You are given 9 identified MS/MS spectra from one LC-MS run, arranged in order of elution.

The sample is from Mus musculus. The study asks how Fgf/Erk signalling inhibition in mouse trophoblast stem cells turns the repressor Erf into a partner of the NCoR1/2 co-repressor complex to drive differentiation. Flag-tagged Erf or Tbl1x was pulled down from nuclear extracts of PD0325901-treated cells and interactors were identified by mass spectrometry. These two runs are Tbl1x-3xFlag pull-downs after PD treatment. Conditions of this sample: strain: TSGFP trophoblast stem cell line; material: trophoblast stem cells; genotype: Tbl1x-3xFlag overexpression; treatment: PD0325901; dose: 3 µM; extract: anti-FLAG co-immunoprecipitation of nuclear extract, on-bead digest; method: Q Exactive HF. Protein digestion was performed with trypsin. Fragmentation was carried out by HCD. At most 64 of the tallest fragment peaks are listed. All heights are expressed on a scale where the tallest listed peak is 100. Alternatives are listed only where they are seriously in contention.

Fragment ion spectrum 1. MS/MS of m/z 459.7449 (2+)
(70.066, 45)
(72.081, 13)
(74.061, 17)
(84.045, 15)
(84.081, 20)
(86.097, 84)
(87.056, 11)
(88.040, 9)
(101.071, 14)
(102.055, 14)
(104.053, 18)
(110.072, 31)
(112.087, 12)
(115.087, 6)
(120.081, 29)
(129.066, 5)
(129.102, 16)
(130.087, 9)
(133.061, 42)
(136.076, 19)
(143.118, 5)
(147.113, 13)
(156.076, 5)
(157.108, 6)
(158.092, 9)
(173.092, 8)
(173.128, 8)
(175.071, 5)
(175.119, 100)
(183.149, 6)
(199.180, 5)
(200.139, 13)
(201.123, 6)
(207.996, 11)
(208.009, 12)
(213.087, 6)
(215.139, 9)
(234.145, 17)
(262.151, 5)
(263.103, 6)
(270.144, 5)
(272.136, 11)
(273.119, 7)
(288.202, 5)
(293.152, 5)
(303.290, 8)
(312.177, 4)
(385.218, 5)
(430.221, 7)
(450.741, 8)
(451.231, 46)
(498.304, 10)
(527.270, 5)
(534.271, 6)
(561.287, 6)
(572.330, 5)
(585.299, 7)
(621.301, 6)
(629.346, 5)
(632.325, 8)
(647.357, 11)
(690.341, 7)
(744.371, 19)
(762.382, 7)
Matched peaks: 175.12 = y(1) +R, 534.27 = y(4) +LMD, 647.36 = y(5) +I, 762.38 = y(6) +D, 272.14 = b(2) +RD, 385.22 = b(3) +I, 498.30 = b(4) +L, 629.35 = b(5) +M, 744.37 = b(6) +D, 157.11 = y(1)-H2O, 158.09 = y(1)-NH3, 273.12 = y(2)-NH3, 450.74 = parent-H2O++, 451.23 = parent-NH3++, 86.10 = L/I immonium, 88.04 = D immonium, 104.05 = M immonium, 112.09 = R-NH3 immonium
Best hit: RDILMDR
ID confidence: 0.99
Formula: C37H67N13O12S | Theoretical neutral mass: 917.4753 Da | Bonds covered: 6 of 6 | Source protein: CCR4-NOT transcription complex subunit 1 (Cnot1, Q6ZQ08) | Residues: 232-238 | Taxon: Mus musculus | Observed mass: 917.475 Da | Order taken from the database: none

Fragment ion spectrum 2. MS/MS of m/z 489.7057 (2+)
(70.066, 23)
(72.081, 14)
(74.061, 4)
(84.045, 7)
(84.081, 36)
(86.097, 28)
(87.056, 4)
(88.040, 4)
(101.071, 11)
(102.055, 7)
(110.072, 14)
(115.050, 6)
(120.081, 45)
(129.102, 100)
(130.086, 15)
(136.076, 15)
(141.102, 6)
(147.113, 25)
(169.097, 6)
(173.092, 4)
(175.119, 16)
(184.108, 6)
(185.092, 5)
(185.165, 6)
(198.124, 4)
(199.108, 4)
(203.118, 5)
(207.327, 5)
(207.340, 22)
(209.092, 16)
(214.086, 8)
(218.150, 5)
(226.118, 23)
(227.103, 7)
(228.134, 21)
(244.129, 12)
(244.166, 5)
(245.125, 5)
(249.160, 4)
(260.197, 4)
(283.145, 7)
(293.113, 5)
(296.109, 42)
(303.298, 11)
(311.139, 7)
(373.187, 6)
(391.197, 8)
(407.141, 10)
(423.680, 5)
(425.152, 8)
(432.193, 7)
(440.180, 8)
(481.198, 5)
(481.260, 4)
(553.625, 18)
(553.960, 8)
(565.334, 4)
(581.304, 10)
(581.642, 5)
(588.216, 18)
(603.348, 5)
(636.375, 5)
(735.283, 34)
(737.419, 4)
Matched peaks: 147.11 = y(1) +K, 296.11 = y(2) +C[+45.9877], 425.15 = y(3) +E, 588.22 = y(4) +Y, 735.28 = y(5) +F, 432.19 = y(6)++ +K, 244.13 = b(2) +DK, 391.20 = b(3) +F, 129.10 = y(1)-H2O, 130.09 = y(1)-NH3, 407.14 = y(3)-H2O, 423.68 = y(6)-NH3++, 226.12 = b(2)-H2O, 227.10 = b(2)-NH3, 373.19 = b(3)-H2O, 88.04 = a(1), 481.20 = parent-NH3++, 440.18 = int(FYE), 84.05 = E-H2O immonium, 84.08 = K-NH3 immonium, 102.06 = E immonium, 120.08 = F immonium, 136.08 = Y immonium
Best hit: DKFYEC[+45.9877]K
ID confidence: 0.99
Formula: C43H63N9O13S2 | Theoretical neutral mass: 977.3987 Da | Bonds covered: 6 of 6 | Source protein: Paternally-expressed gene 3 protein (Peg3, Q3URU2) | Residues: 433-439 | Taxon: Mus musculus | Observed mass: 977.397 Da | Order taken from the database: none

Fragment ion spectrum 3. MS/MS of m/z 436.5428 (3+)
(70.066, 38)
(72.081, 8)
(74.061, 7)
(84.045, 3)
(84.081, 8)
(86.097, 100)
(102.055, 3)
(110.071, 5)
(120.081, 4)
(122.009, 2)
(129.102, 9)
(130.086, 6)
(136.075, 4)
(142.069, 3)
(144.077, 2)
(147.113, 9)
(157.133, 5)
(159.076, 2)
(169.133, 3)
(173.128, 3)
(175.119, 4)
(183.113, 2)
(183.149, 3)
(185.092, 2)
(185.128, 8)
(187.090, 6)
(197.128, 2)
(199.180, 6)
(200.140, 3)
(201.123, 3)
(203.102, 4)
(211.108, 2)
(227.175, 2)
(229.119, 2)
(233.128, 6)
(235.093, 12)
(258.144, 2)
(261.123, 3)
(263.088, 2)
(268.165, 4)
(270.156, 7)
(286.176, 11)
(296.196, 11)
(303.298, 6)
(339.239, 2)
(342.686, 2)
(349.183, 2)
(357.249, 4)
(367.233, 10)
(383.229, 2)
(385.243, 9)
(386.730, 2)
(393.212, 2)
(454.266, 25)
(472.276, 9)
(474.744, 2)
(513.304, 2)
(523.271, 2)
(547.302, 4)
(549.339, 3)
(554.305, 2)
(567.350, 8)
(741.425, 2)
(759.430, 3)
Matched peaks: 147.11 = y(1) +K, 74.06 = y(1)++, 547.30 = y(5), 342.69 = y(6)++ +H, 393.21 = y(7)++ +T, 474.74 = y(8)++ +Y, 523.27 = y(9)++ +P, 349.18 = y(9)+++, 263.09 = b(2) +LC[+45.9877], 129.10 = y(1)-H2O, 130.09 = y(1)-NH3, 258.14 = y(2)-H2O, 472.28 = y(4)-H2O, 235.09 = a(2), 159.08 = int(GT), 233.13 = int(PY-CO), 261.12 = int(PY), 70.07 = P immonium, 84.05 = E-H2O immonium, 84.08 = K-NH3 immonium, 86.10 = L/I immonium, 102.06 = E immonium, 110.07 = H immonium, 136.08 = Y immonium
Best hit: LC[+45.9877]PYTHGTLEK
ID confidence: 0.99
Formula: C57H90N14O17S2 | Theoretical neutral mass: 1306.6050 Da | Bonds covered: 6 of 10 | Observed mass: 1306.607 Da | Order taken from the database: L1-C2, G7-E10

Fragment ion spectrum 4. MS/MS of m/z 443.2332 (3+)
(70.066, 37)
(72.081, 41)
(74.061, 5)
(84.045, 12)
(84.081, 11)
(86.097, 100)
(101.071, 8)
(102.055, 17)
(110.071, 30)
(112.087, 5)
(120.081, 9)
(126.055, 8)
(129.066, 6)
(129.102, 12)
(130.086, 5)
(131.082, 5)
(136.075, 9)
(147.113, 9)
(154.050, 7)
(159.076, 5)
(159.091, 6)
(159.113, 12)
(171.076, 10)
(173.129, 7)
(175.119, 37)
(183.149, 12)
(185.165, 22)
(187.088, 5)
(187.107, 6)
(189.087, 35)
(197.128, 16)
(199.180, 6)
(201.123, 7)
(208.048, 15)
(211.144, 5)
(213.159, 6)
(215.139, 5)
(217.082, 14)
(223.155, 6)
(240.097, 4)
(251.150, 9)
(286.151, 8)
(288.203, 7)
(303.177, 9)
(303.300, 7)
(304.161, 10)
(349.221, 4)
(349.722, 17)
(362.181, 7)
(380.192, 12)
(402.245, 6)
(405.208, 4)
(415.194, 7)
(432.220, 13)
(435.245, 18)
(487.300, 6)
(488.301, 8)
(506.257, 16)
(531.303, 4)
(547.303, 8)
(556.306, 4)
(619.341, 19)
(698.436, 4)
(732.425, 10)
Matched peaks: 175.12 = y(1) +R, 304.16 = y(2) +E, 405.21 = y(3) +T, 506.26 = y(4) +T, 619.34 = y(5) +I, 732.43 = y(6) +I, 435.25 = y(7)++ +H, 556.31 = y(9)++ +EL, 217.08 = b(2) +SE, 286.15 = y(2)-H2O, 547.30 = y(9)-H2O++, 189.09 = a(2), 362.18 = int(ELH-H2O), 380.19 = int(ELH), 74.06 = T immonium, 84.05 = E-H2O immonium, 86.10 = L/I immonium, 102.06 = E immonium, 110.07 = H immonium, 112.09 = R-NH3 immonium
Best hit: SEELHIITTER
ID confidence: 0.99
Formula: C56H94N16O21 | Theoretical neutral mass: 1326.6779 Da | Bonds covered: 8 of 10 | Source protein: Centromere-associated protein E (Cenpe, Q6RT24) | Residues: 767-777 | Taxon: Mus musculus | Observed mass: 1326.678 Da | Order taken from the database: S1-E2, E3-L4

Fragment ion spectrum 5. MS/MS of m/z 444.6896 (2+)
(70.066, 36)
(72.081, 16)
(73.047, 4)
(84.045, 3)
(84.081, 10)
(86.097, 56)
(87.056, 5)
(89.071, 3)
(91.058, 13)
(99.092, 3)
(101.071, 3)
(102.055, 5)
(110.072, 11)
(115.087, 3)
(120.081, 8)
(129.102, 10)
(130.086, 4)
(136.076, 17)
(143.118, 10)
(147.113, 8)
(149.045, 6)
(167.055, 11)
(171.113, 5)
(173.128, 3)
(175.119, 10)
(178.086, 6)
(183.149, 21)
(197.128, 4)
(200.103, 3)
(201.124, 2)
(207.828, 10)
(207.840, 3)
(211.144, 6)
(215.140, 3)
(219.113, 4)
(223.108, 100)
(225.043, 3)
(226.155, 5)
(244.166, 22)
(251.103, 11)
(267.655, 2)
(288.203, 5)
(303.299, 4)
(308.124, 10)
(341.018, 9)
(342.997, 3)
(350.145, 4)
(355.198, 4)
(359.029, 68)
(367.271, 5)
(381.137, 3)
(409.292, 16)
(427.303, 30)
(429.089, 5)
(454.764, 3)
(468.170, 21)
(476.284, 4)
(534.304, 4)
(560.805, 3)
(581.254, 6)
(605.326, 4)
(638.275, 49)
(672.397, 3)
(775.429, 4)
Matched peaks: 175.12 = y(1) +R, 381.14 = y(3) +C[+45.9877]G, 468.17 = y(4) +S, 581.25 = y(5) +L, 638.28 = y(6) +G, 251.10 = b(2) +SY, 308.12 = b(3) +G, 223.11 = a(2), 86.10 = L/I immonium, 136.08 = Y immonium
Best hit: SYGLSC[+45.9877]GR
ID confidence: 0.98
Formula: C35H57N11O12S2 | Theoretical neutral mass: 887.3630 Da | Bonds covered: 5 of 7 | Source protein: RNA polymerase II elongation factor ELL (Ell, O08856) | Residues: 9-16 | Taxon: Mus musculus | Observed mass: 887.365 Da | Order taken from the database: S1-Y2, C6-G7

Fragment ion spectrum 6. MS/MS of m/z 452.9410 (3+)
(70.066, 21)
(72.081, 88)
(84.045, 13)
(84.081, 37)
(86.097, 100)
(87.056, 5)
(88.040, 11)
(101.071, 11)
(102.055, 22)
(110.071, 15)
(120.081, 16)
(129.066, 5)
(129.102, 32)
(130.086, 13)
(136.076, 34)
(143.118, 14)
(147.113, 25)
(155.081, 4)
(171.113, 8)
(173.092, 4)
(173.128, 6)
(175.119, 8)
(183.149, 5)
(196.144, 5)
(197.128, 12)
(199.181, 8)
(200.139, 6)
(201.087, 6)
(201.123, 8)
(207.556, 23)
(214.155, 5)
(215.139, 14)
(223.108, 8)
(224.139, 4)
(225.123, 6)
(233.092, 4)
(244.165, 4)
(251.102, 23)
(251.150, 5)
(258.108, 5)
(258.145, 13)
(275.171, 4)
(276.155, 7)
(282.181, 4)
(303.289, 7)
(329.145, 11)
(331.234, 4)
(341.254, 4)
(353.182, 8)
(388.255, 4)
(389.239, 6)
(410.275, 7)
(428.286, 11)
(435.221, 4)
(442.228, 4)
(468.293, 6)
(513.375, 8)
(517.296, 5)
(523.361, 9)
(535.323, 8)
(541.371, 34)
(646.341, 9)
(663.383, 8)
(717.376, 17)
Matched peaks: 147.11 = y(1) +K, 276.16 = y(2) +E, 389.24 = y(3) +L, 517.30 = y(4) +Q, 646.34 = y(5) +E, 717.38 = y(6) +A, 341.25 = b(3) +KLV, 428.29 = b(4) +S, 541.37 = b(5) +I, 129.10 = y(1)-H2O, 130.09 = y(1)-NH3, 258.15 = y(2)-H2O, 410.28 = b(4)-H2O, 523.36 = b(5)-H2O, 513.38 = a(5), 143.12 = int(VA-CO), 171.11 = int(VA), 173.09 = int(AE-CO), 173.13 = int(SI-CO), 201.09 = int(AE), 201.12 = int(SI), 258.11 = int(EQ), 329.15 = int(AEQ), 442.23 = int(AEQL), 72.08 = V immonium, 84.05 = E-H2O immonium, 84.08 = K-NH3 immonium, 86.10 = L/I immonium, 101.07 = Q immonium, 102.06 = E immonium
Best hit: KLVSIVAEQLEK
ID confidence: 0.99
Formula: C61H109N15O19 | Theoretical neutral mass: 1355.8024 Da | Bonds covered: 9 of 11 | Source protein: UDP-N-acetylglucosamine--peptide N-acetylglucosaminyltransferase 110 kDa subunit (Ogt, Q8CGY8) | Residues: 488-499 | Taxon: Mus musculus | Observed mass: 1355.801 Da | Order taken from the database: K1-V3

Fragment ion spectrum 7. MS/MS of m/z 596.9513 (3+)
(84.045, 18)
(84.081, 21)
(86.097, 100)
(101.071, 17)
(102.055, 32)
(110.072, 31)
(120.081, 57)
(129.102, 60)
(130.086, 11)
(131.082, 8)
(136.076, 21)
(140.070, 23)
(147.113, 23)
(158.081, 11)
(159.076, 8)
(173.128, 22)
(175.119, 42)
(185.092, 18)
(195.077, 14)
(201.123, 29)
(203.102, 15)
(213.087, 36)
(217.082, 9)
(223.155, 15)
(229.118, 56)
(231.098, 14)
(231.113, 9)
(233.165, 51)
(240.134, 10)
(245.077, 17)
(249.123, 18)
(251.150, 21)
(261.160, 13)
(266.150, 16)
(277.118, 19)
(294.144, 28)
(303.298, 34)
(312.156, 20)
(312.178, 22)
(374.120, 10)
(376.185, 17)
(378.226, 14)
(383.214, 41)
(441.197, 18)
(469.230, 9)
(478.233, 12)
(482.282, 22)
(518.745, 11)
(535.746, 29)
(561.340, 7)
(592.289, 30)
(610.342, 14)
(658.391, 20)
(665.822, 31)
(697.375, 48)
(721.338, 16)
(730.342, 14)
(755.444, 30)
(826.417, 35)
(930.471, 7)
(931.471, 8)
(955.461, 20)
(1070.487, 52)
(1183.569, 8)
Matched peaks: 175.12 = y(1) +R, 312.18 = y(2) +H, 383.21 = y(3) +A, 482.28 = y(4) +V, 610.34 = y(5) +Q, 697.38 = y(6) +S, 826.42 = y(7) +E, 955.46 = y(8) +E, 478.23 = y(8)++, 1070.49 = y(9) +D, 535.75 = y(9)++, 1183.57 = y(10) +I, 592.29 = y(10)++, 665.82 = y(11)++ +F, 730.34 = y(12)++ +E, 231.10 = b(2) +ET, 469.23 = y(8)-H2O++, 721.34 = y(12)-H2O++, 213.09 = b(2)-H2O, 312.16 = b(3)-H2O, 441.20 = b(4)-H2O, 102.06 = a(1), 203.10 = a(2), 173.13 = int(TV-CO), 201.12 = int(TV), 217.08 = int(ES), 229.12 = int(VE), 233.17 = int(FI-CO), 245.08 = int(DE), 249.12 = int(EF-CO), 261.16 = int(FI), 277.12 = int(EF), 374.12 = int(DEE), 376.19 = int(VEF), 84.05 = E-H2O immonium, 86.10 = L/I immonium, 101.07 = Q immonium, 110.07 = H immonium, 120.08 = F immonium
Best hit: ETVEFIDEESQVAHR
ID confidence: 0.99
Formula: C76H117N21O29 | Theoretical neutral mass: 1787.8326 Da | Bonds covered: 13 of 14 | Source protein: Sperm-associated antigen 5 (Spag5, Q7TME2) | Residues: 772-786 | Taxon: Mus musculus | Observed mass: 1787.832 Da | Order taken from the database: E1-T2

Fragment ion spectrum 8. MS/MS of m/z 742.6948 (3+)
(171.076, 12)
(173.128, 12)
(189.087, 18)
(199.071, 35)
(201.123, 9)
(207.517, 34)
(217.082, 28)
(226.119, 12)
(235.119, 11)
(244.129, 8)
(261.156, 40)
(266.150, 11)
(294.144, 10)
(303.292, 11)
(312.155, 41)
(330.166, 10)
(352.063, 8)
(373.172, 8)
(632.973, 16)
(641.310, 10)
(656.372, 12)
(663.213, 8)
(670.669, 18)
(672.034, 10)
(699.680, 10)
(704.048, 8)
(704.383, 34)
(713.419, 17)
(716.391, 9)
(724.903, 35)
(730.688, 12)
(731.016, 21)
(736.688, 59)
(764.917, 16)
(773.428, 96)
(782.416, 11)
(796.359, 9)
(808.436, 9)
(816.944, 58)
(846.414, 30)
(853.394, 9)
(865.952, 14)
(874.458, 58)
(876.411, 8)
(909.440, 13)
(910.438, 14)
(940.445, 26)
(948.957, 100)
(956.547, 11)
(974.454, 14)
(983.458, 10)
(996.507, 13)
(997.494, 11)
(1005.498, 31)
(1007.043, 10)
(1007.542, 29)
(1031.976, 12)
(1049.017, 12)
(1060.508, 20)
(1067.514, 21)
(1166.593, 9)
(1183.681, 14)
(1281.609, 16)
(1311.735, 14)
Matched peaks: 261.16 = y(2) +NK, 713.42 = y(6), 956.55 = y(8) +SR, 1183.68 = y(10) +NL, 1311.74 = y(11) +Q, 656.37 = y(11)++, 724.90 = y(12)++ +H, 773.43 = y(13)++ +P, 816.94 = y(14)++ +S, 874.46 = y(15)++ +D, 948.96 = y(16)++ +C[+45.9877], 632.97 = y(16)+++, 1005.50 = y(17)++ +L, 670.67 = y(17)+++, 1049.02 = y(18)++ +S, 699.68 = y(18)+++, 217.08 = b(2) +ES, 330.17 = b(3) +L, 983.46 = b(17)++, 244.13 = y(2)-NH3, 373.17 = y(3)-NH3, 716.39 = y(12)-NH3++, 764.92 = y(13)-NH3++, 808.44 = y(14)-NH3++, 865.95 = y(15)-NH3++, 940.45 = y(16)-NH3++, 199.07 = b(2)-H2O, 312.16 = b(3)-H2O, 663.21 = b(6)-H2O, 853.39 = b(15)-H2O++, 974.45 = b(17)-H2O++, 1031.98 = b(18)-NH3++, 189.09 = a(2), 736.69 = parent-H2O+++, 173.13 = int(SL-CO), 201.12 = int(SL), 235.12 = int(PH), 352.06 = int(C[+45.9877]DS)
Best hit: ESLC[+45.9877]DSPHQNLSRPLLENK
ID confidence: 0.99
Formula: C92H152N28O32S2 | Theoretical neutral mass: 2225.0569 Da | Bonds covered: 12 of 18 | Source protein: U2 snRNP-associated SURP motif-containing protein (U2surp, Q6NV83) | Residues: 62-80 | Taxon: Mus musculus | Observed mass: 2225.063 Da | Order taken from the database: N10-L11, S12-R13, P14-E17, N18-K19

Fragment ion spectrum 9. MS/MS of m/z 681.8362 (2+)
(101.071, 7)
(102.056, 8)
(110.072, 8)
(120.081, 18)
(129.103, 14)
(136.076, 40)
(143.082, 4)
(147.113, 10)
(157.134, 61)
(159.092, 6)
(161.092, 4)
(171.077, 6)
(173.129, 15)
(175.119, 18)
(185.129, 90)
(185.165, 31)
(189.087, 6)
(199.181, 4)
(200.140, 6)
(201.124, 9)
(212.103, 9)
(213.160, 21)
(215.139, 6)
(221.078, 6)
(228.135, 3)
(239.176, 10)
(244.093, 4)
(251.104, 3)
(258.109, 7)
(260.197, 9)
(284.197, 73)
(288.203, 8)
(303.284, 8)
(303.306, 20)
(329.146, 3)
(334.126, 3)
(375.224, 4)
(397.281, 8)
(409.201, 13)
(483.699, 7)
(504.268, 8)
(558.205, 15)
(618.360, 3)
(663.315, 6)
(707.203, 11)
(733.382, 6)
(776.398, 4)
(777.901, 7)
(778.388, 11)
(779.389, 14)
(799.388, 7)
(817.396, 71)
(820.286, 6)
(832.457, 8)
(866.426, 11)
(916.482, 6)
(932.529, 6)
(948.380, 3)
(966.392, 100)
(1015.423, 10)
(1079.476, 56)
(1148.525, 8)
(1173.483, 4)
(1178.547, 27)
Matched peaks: 147.11 = y(1) +K, 260.20 = y(2) +L, 375.22 = y(3) +D, 504.27 = y(4) +E, 817.40 = y(7) +PTD, 409.20 = y(7)++, 966.39 = y(8) +C[+45.9877], 483.70 = y(8)++, 1079.48 = y(9) +I, 1178.55 = y(10) +V, 185.13 = b(2) +AI, 284.20 = b(3) +V, 397.28 = b(4) +I, 129.10 = y(1)-H2O, 799.39 = y(7)-H2O, 948.38 = y(8)-H2O, 157.13 = a(2), 185.17 = int(IV-CO), 213.16 = int(IV), 558.21 = int(PTDED), 102.06 = E immonium
Best hit: AIVIC[+45.9877]PTDEDLK
ID confidence: 0.99
Formula: C58H99N13O20S2 | Theoretical neutral mass: 1361.6571 Da | Bonds covered: 8 of 11 | Source protein: Heterogeneous nuclear ribonucleoprotein U-like protein 1 (Hnrnpul1, Q8VDM6) | Residues: 529-540 | Taxon: Mus musculus | Observed mass: 1361.658 Da | Order taken from the database: A1-I2, P6-D8